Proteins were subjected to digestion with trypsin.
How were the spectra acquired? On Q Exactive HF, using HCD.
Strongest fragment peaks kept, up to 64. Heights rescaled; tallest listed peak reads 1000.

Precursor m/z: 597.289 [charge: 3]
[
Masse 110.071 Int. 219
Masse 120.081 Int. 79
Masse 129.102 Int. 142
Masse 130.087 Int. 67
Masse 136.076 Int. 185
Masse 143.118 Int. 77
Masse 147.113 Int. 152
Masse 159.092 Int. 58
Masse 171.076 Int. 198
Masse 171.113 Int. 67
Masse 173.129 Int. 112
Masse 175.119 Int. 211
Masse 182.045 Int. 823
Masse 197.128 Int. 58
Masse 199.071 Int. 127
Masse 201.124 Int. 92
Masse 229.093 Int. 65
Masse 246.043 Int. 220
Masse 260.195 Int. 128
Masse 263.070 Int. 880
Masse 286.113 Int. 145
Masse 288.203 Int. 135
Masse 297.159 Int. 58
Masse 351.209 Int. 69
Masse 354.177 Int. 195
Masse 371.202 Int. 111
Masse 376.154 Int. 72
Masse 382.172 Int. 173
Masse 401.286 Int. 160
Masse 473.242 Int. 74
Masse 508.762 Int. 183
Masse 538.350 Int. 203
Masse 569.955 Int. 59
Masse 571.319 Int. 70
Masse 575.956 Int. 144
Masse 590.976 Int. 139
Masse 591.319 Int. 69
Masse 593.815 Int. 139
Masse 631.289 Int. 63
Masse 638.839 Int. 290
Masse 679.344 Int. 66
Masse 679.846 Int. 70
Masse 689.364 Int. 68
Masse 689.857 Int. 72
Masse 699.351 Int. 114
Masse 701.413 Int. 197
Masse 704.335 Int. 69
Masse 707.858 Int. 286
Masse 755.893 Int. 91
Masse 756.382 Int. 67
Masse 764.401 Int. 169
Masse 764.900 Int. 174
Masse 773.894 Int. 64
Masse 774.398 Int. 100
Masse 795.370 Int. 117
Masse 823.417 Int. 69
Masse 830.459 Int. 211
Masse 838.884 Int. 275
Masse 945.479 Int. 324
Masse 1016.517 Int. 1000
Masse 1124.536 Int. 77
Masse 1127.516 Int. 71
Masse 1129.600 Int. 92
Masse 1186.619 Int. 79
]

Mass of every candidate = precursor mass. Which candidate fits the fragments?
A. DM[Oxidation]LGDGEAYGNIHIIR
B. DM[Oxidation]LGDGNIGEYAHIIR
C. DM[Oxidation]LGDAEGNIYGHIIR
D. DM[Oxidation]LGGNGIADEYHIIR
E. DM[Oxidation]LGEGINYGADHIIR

(D)

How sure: 99%
Explained peaks: 175.119 -> y1, 288.203 -> y2, 401.286 -> y3, 538.350 -> y4, 701.413 -> y5, 351.209 -> y5(2+), 830.459 -> y6, 945.479 -> y7, 473.242 -> y7(2+), 1016.517 -> y8, 508.762 -> y8(2+), 1129.600 -> y9, 1186.619 -> y10, 593.815 -> y10(2+), 679.344 -> y12(2+), 707.858 -> y13(2+), 764.401 -> y14(2+), 263.070 -> b2, 376.154 -> b3, 699.351 -> y13-17(2+), 755.893 -> y14-17(2+), 199.071 -> b2-64, 575.956 -> parent-64(3+), 143.118 -> LG-28 internal, 171.113 -> LG internal, 229.093 -> GGN internal, 286.113 -> GGNG internal, 110.071 -> immonium H, 136.076 -> immonium Y, 679.846 -> y12(2+) 13C, 764.900 -> y14(2+) 13C